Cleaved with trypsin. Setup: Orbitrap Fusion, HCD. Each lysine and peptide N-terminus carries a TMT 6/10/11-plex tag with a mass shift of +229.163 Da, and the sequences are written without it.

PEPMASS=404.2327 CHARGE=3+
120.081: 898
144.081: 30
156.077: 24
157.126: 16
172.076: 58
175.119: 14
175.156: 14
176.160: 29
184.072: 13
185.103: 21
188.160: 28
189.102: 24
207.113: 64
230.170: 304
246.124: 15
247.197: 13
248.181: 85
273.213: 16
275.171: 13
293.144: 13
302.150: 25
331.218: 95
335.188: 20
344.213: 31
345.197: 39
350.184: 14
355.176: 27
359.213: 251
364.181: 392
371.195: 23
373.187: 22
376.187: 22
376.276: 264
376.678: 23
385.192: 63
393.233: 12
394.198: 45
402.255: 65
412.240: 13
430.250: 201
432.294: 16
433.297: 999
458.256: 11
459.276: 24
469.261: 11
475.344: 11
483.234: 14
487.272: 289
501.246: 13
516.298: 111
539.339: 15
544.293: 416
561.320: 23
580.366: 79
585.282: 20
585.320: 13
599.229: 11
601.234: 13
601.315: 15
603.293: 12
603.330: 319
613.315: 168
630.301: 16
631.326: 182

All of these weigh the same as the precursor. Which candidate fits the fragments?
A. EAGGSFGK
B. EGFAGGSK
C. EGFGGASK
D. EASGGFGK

Answer A: EAGGSFGK. Looking at matched b and y ions, we get 8 for A, 2 for B, 2 for C and 6 for D.

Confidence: high
Assigned peaks:
- 376.276: y1
- 433.297: y2
- 580.366: y3
- 359.213: b1
- 430.250: b2
- 487.272: b3
- 544.293: b4
- 631.326: b5
- 412.240: b2-H2O
- 469.261: b3-H2O
- 613.315: b5-H2O
- 331.218: a1
- 402.255: a2
- 459.276: a3
- 516.298: a4
- 603.330: a5
- 120.081: Imm-F
- 230.170: cleaved tag